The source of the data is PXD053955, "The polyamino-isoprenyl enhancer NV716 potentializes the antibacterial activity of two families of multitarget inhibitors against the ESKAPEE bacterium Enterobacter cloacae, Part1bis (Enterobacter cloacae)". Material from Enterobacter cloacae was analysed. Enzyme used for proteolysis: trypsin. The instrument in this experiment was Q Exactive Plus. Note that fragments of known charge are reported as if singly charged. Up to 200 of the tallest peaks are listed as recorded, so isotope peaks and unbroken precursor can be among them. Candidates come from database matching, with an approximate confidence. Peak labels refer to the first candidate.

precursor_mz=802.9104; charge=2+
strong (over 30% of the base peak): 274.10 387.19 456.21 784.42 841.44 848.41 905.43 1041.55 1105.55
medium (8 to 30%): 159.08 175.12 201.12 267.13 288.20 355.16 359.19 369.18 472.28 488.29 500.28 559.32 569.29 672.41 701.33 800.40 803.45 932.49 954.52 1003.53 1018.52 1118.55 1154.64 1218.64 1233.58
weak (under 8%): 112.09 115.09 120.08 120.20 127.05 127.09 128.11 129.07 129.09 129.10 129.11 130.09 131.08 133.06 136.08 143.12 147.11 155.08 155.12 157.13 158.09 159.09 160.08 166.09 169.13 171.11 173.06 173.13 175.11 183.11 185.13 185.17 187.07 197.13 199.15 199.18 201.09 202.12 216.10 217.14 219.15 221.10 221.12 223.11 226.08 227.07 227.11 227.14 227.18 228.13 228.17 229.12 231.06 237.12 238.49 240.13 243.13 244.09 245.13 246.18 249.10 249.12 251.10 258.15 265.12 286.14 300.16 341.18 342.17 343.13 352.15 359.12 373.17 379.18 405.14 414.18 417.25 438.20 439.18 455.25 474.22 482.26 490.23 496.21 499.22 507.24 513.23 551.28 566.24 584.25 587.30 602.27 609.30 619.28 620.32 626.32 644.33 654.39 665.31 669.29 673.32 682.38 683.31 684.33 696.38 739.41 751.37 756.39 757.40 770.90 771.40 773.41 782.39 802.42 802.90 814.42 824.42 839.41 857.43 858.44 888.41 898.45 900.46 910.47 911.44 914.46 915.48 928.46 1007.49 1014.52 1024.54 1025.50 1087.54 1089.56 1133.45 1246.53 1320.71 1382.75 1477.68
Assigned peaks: 175.12 [y1]; 379.18 [y3]; 507.24 [y4]; 620.32 [y5]; 848.41 [y7]; 905.43 [y8]; 1018.52 [y9]; 1105.55 [y10]; 1218.64 [y11]; 159.08 [b2]; 274.10 [b3]; 387.19 [b4]; 500.28 [b5]; 587.30 [b6]; 158.09 [y1-NH3]; 784.42 [y7-CH4SO]; 841.44 [y8-CH4SO]; 888.41 [y8-NH3]; 954.52 [y9-CH4SO]; 1041.55 [y10-CH4SO]; 1087.54 [y10-H2O]; 1154.64 [y11-CH4SO]; 1382.75 [y13-CH4SO]; 369.18 [b4-H2O]; 482.26 [b5-H2O]; 569.29 [b6-H2O]; 682.38 [b7-H2O]; 739.41 [b8-H2O]; 131.08 [a2]; 359.19 [a4]; 472.28 [a5]; 127.09 [GP-CO internal]; 143.12 [IG-CO internal]; 155.08 [GP internal]; 171.11 [IG internal]; 173.13 [IS-CO internal]; 183.11 [IS-H2O internal]; 187.07 [AD internal]; 199.18 [LI-CO internal]; 201.12 [IS internal]; 217.14 [ML-CO internal]; 227.18 [LI internal]; 229.12 [DL internal]; 240.13 [SIG-H2O internal]; 245.13 [ML internal]; 258.15 [SIG internal]; 300.16 [ADL internal]; 112.09 [imm(R-NH3)]; 160.08 [b2 13C]
Best candidate: SADLISIGPMLQGM[Oxidation]R (confidence 0.99)
Precursor mass error: +0.0 ppm
Intensity explained: 66%
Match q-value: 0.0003